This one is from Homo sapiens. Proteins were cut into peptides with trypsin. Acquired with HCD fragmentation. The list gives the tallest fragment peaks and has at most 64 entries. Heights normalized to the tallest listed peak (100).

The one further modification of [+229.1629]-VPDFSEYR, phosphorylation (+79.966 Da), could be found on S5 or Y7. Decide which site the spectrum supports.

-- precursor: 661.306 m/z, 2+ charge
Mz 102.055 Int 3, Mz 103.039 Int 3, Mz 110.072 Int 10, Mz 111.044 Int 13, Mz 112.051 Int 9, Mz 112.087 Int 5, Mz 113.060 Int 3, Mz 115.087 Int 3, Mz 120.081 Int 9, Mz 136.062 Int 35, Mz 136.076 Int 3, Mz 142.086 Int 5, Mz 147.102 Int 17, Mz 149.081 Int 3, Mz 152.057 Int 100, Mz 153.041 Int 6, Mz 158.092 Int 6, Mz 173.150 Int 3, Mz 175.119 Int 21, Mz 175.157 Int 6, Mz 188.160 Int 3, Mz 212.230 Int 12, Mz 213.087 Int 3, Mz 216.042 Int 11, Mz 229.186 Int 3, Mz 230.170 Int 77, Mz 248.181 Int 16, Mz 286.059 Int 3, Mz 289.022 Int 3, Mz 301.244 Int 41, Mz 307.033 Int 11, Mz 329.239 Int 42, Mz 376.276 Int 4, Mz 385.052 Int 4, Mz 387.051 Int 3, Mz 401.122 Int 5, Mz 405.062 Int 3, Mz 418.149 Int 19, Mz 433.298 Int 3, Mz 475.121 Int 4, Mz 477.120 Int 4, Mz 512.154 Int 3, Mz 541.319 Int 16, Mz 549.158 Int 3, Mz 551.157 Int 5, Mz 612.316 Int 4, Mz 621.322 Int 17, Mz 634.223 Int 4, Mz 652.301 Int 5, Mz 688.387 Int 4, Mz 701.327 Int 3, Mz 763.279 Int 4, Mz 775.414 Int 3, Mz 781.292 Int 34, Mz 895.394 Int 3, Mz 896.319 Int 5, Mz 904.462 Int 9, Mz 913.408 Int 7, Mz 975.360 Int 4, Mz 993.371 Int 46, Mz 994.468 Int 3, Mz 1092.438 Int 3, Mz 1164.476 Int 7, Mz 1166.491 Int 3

The observation of y2 at 418.149, b5 at 775.414 and b6 at 904.462 is consistent with Y7 and inconsistent with S5. Modification site Y7, peptide [+229.1629]-VPDFSEY[+79.9663]R.

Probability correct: 0.99
Identified fragments: 175.12 y1; 418.15 y2; 634.22 y4; 781.29 y5; 896.32 y6; 993.37 y7; 329.24 b1; 541.32 b3; 688.39 b4; 775.41 b5; 904.46 b6; 158.09 y1-NH3; 401.12 y2-NH3; 763.28 y5-H2O; 975.36 y7-H2O; 301.24 a1; 612.32 precursor-H3PO4++; 652.30 precursor-H2O++; 102.06 imm(E); 112.09 imm(R-NH3); 120.08 imm(F); 136.08 imm(Y); 216.04 imm(Y(ph)); 230.17 whole tag